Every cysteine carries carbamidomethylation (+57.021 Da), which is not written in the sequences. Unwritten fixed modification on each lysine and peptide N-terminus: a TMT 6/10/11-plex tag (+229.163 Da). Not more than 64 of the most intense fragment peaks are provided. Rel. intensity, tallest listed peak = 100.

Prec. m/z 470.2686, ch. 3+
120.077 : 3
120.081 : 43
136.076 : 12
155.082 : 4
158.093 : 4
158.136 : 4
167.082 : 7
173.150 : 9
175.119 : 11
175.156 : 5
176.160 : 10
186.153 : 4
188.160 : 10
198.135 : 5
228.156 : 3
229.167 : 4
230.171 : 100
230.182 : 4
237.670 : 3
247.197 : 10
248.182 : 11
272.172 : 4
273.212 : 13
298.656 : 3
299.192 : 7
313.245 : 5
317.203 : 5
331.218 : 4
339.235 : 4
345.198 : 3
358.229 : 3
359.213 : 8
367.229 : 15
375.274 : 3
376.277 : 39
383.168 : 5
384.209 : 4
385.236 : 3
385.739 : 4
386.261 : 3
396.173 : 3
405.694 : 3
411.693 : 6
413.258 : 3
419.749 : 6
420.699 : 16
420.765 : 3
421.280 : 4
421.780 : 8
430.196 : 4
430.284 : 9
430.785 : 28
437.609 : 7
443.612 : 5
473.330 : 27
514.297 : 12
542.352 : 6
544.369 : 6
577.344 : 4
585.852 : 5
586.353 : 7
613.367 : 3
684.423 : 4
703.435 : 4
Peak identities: 230.171 whole tag, 120.081 Imm-F, 376.277 y1+, 473.330 y2+, 367.229 b1+, 514.297 b2+, 437.609 prec-H3PO4+++, 419.749 b5-H3PO4++, 542.352 y3-H3PO4+, 339.235 a1+, 385.236 b4++, 613.367 b3+
Best match: HFVRS[Phospho]PK
How sure: 0.99
Modifications: phosphorylation on S5; Chemical formula: C56[13C]8H104N15[15N]2O16P; Calculated monoisotopic mass: 1407.7794 Da; Intensity explained: 45%; Bonds covered: 6 of 6; Protein: Protein naked cuticle homolog 1 (Nkd1, Q99MH6); Residues: 344-350; Taxon: Mus musculus; Order not fixed by the main ion series: none

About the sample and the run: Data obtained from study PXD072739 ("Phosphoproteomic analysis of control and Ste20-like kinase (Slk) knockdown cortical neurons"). This one is from Mus musculus. The study asks which phosphorylation sites in mouse cortical neurons depend on the kinase SLK. Cultured neurons were transduced with control or shRNA against Slk lentivirus (5 replicates each), TMT10plex-labelled, combined, phospho-enriched and fractionated, so each run holds all conditions mixed. Recorded for this sample: material: cultured cortical neurons; time: 14-15 days in vitro; medium: Basal Medium Eagle with B-27, FBS, glucose, L-glutamine; extract: phosphopeptide enrichment; mixed conditions: control vector (channels 126-128C) and Slk knockdown shRNA (channels 129N-131). Proteolysis: trypsin. Fragmentation: HCD; instrument: Q Exactive.